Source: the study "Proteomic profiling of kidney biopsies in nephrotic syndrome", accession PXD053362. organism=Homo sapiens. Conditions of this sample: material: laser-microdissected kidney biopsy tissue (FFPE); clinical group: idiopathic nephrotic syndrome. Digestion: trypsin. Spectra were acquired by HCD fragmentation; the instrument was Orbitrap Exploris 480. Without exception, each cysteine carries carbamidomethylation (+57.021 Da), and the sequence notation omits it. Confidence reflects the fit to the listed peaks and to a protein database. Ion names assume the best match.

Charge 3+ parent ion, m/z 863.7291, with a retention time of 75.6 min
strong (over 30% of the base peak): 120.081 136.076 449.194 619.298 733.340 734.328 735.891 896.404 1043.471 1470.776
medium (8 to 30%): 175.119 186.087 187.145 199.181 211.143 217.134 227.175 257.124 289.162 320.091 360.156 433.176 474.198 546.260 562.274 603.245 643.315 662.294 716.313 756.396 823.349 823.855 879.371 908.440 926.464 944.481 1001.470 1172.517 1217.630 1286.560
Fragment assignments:
y1	175.119
y2	289.162
y3	449.194
y4	562.274
y5	619.298
y6	733.340
y7	896.404
y8	1043.471
y9	1172.517
y10	1286.560
y13^2	823.349
b2	227.175
b5	546.260
b6	643.315
b7	756.396
b9	944.481
y6-NH3	716.313
y7-NH3	879.371
b9-H2O	926.464
a2	199.181
internal PL	211.143
internal GM(ox)D	320.091
internal PFD	360.156
internal LGM(ox)D	433.176
internal PFDN	474.198
Imm-F	120.081
Imm-Y	136.076
y13^2+i	823.855
ID: ILGM(ox)DPLSTPFDNEFYNGLCNR (strong)
Chemical formula: C113H169N29O37S2
Calculated monoisotopic mass: 2588.1676 Da
Matched intensity: 78%
Backbone bonds with an ion: 15 of 21
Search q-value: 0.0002
Protein: Complement component C9 (C9, P02748)
Protein's organism: Homo sapiens